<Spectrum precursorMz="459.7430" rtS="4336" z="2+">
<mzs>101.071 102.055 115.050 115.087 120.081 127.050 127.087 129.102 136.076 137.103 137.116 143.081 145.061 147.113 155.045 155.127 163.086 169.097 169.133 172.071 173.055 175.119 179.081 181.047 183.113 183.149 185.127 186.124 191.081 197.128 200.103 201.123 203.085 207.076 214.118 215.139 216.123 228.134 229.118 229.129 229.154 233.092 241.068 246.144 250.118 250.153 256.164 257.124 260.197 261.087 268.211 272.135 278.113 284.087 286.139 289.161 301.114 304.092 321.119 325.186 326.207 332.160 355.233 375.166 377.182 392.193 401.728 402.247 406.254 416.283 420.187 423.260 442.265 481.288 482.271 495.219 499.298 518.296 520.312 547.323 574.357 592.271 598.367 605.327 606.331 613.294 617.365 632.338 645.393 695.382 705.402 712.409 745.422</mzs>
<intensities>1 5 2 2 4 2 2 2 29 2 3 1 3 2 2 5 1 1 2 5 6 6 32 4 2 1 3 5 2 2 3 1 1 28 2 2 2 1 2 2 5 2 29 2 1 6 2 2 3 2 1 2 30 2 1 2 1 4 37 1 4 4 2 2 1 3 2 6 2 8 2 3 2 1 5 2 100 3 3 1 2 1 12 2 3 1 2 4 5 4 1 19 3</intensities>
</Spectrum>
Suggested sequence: [Carbamyl]-YNVPLNR (confidence 99%)
Molecular formula: C40H63N13O12; Calculated monoisotopic mass: 917.4719 Da; Intensity explained: 59%; Cleavages seen: 6 of 6; Source protein: LIM domain and actin-binding protein 1 (LIMA1, Q9UHB6); Taxon: Homo sapiens; Residues whose order the peaks leave open: none
Ion assignments:
- imm. Y, 136.08
- int(VP-CO), 169.13
- y1, 175.12
- a1, 179.08
- int(NV-CO), 186.12
- int(VP), 197.13
- b1, 207.08
- int(NV), 214.12
- int(LN), 228.13
- y4 2+, 250.15
- y2-NH3, 272.14
- y2, 289.16
- b2-NH3, 304.09
- b2, 321.12
- int(PLN), 325.19
- a3, 392.19
- y3, 402.25
- b3, 420.19
- y4-H2O, 481.29
- y4-NH3, 482.27
- y4, 499.30
- y5, 598.37
- b5-NH3, 613.29
- y6-NH3, 695.38
- y6, 712.41

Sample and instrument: The sample originates from Homo sapiens. Sample conditions: material: cells; strain: 143B.TK- and its rho0 derivative (mixed); method: SILAC labelling, Q Exactive; silac mix: rho0 cells versus parental 143B.TK- cells. Digest: trypsin. Fragmentation mode: HCD.